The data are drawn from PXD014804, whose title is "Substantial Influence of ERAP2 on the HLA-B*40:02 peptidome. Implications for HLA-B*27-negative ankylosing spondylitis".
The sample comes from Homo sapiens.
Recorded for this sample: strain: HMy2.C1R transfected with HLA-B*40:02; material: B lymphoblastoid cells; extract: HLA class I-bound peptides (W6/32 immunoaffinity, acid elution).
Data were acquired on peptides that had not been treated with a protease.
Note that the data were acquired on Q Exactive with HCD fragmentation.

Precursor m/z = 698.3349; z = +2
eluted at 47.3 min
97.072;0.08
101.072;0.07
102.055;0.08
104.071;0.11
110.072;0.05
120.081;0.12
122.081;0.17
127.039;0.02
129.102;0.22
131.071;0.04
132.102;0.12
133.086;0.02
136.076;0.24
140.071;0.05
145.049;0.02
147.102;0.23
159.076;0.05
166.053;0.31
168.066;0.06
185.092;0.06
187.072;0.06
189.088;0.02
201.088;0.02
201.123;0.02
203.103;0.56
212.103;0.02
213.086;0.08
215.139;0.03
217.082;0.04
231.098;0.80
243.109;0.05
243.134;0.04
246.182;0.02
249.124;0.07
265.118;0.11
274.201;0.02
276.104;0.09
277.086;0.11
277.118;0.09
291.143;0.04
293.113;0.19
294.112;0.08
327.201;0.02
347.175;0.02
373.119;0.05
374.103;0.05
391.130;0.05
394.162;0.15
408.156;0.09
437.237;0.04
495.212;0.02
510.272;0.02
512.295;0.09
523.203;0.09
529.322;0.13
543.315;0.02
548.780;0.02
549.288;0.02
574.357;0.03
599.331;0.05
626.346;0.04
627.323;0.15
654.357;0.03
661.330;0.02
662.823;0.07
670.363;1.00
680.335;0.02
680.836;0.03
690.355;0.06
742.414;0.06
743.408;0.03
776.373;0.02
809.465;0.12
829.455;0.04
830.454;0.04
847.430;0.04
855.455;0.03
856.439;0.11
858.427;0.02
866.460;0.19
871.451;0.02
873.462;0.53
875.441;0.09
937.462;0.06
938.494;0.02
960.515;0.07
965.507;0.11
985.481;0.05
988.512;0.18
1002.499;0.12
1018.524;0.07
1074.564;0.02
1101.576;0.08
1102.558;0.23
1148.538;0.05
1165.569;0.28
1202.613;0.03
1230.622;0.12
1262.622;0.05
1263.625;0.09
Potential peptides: {"TEYEPRVINQM[Oxidation]": 0.99}
Mods: oxidation on M11
Elemental formula: C59H94N16O21S
Precursor mass error: +3.7 ppm
Matched intensity: 52%
Backbone bonds with an ion: 6 of 10
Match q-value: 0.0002
Order not fixed by the main ion series: T1-E2, P5-I8
Labelled peaks: 101.072 [immonium Q], 102.055 [immonium E], 136.076 [immonium Y], 166.053 [y1], 203.103 [a2], 213.086 [b2-H2O], 231.098 [b2], 243.109 [int(NQ)], 265.118 [int(EY-CO)], 276.104 [y2-H2O], 277.086 [y2-NH3], 293.113 [int(EY)], 294.112 [y2], 327.201 [int(VIN)], 391.130 [y3-NH3], 394.162 [b3], 408.156 [y3], 437.237 [y7^2], 495.212 [a4], 523.203 [b4], 809.465 [y7-CH4SO], 856.439 [y7-NH3], 873.462 [y7], 960.515 [a8], 985.481 [y8-NH3], 988.512 [b8], 1002.499 [y8], 1074.564 [a9], 1101.576 [y9-CH4SO], 1102.558 [b9], 1148.538 [y9-NH3], 1165.569 [y9], 1202.613 [a10], 1230.622 [b10]